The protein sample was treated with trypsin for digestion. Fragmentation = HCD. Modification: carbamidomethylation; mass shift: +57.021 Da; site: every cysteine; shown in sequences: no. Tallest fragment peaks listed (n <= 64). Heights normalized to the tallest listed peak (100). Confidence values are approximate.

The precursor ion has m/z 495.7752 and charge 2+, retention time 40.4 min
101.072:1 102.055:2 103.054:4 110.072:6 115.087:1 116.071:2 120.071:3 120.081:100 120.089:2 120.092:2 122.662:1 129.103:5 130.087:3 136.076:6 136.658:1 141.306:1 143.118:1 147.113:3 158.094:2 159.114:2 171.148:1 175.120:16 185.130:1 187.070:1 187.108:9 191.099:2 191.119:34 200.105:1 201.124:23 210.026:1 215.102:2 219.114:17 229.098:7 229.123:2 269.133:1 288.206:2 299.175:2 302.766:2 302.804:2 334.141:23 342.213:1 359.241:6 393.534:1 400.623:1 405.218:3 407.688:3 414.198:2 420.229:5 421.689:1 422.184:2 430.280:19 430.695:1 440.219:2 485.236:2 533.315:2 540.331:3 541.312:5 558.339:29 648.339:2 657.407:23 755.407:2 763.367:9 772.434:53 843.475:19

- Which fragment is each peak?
  175.120: y1 +R, 288.206: y2 +I, 359.241: y3 +A, 430.280: y4 +A, 558.339: y5 +Q, 657.407: y6 +V, 772.434: y7 +D, 843.475: y8 +A, 219.114: b2 +FA, 334.141: b3 +D, 158.094: y1-NH3, 342.213: y3-NH3, 541.312: y5-NH3, 755.407: y7-NH3, 191.119: a2, 185.130: internal AI, 187.070: internal AD, 187.108: internal DV-CO, 200.105: internal QA, 215.102: internal DV, 299.175: internal VQA, 414.198: internal ADVQ, 101.072: imm Q, 120.081: imm F

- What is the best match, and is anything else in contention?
  FADVQAAIR 0.99

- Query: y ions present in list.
  y1, y2, y3, y4, y5, y6, y7 and y8.

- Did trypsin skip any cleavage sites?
  Missed sites: 0.